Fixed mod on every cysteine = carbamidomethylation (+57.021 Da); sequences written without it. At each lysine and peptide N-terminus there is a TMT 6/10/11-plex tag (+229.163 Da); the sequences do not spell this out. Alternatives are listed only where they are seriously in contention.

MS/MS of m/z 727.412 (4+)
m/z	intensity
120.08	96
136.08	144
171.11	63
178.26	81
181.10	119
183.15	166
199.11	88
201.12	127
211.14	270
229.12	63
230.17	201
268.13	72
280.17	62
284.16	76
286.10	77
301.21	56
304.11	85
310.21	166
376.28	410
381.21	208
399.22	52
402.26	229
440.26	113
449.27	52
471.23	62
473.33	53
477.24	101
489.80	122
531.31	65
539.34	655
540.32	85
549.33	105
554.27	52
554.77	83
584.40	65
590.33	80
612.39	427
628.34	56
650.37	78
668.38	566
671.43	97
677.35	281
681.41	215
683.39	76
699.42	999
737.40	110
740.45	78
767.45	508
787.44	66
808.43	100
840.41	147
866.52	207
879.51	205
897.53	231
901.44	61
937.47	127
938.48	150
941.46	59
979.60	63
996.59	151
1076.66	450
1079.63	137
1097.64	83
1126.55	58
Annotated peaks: 136.08 [imm Y] | 171.11 [internal TP-CO] | 181.10 [internal TP-H2O] | 183.15 [internal PL-CO] | 199.11 [internal TP] | 201.12 [internal LS] | 211.14 [internal PL] | 229.12 [internal VE] | 230.17 [whole tag] | 286.10 [internal STD-H2O] | 301.21 [b1] | 304.11 [internal STD] | 310.21 [internal VPL] | 376.28 [y1] | 399.22 [internal TPLS] | 402.26 [b2] | 539.34 [y2] | 584.40 [a4] | 612.39 [b4] | 650.37 [y3-H2O] | 668.38 [y3] | 671.43 [a5] | 681.41 [b5-H2O] | 699.42 [b5] | 767.45 [y4] | 866.52 [y5] | 879.51 [b7-H2O] | 897.53 [b7] | 979.60 [y6] | 996.59 [b8] | 1076.66 [y7] | 1079.63 [b9-H2O] | 1097.64 [b9]
Top candidate: ATPLSPTVTLSMSTDVPLVVEYK, 0.99
Modifications: only the fixed ones | Chemical formula: C126[13C]8H222N26[15N]2O40S | Theoretical neutral mass: 2905.6128 Da | Share of listed intensity explained: 72% | Bond coverage: 14 of 22 | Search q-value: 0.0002 | Protein match: Proliferating cell nuclear antigen (PCNA, P57761) | Location: 218-240 | Order taken from the database: P3-L4, P6-T7, L10-V16
Probably co-isolated: FAGGDYTTTVEAFISASGR, 3+, precursor 727.03. Ions: 477.24 [y5] | 590.33 [y6] | 677.35 [b5] | 737.40 [y7] | 808.43 [y8] | 840.41 [b6] | 937.47 [y9] | 941.46 [b7]

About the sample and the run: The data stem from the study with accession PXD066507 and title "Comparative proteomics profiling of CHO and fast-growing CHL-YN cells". The specimen is from Cricetulus griseus. The sample: tmt channels: CHO-K1-IgG cells, CHL-YN-IgG cells, lung tissue (triplicates); fraction: 12. Digestion enzyme: trypsin. The peptide ions were fragmented by HCD; the mass spectrometer was Orbitrap Fusion Lumos.